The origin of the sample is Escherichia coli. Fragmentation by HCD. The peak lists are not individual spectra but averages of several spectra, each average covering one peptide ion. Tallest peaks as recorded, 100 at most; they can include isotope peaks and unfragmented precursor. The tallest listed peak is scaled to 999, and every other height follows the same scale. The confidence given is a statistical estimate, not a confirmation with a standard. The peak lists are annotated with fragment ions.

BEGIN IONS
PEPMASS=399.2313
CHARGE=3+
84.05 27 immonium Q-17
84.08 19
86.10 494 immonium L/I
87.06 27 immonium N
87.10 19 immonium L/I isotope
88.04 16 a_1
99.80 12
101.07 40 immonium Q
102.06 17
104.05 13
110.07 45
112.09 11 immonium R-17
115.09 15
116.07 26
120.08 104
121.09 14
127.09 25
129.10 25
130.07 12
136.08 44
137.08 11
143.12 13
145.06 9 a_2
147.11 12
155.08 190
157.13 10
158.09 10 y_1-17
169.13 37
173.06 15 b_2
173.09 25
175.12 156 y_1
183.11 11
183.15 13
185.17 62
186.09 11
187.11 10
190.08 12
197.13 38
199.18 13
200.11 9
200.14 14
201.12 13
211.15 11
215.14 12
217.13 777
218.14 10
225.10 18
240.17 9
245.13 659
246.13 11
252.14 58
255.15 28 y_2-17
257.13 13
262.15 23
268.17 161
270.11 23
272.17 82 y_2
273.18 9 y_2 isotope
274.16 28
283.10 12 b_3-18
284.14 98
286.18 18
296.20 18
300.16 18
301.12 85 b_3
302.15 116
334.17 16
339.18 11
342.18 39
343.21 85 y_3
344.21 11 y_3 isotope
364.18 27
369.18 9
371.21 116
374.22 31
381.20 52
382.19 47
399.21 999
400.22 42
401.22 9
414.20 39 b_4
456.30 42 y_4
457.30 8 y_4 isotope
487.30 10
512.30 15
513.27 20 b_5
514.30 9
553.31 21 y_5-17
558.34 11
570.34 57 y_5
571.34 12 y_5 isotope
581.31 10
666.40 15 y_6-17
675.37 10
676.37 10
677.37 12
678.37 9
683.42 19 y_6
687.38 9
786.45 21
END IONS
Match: DGQIVLNIAPR
Confidence in the match: 99%
Modifications: none; Calculated monoisotopic mass: 1194.6721 Da; Explained intensity: 23%; Order not fixed by the main ion series: D1-G2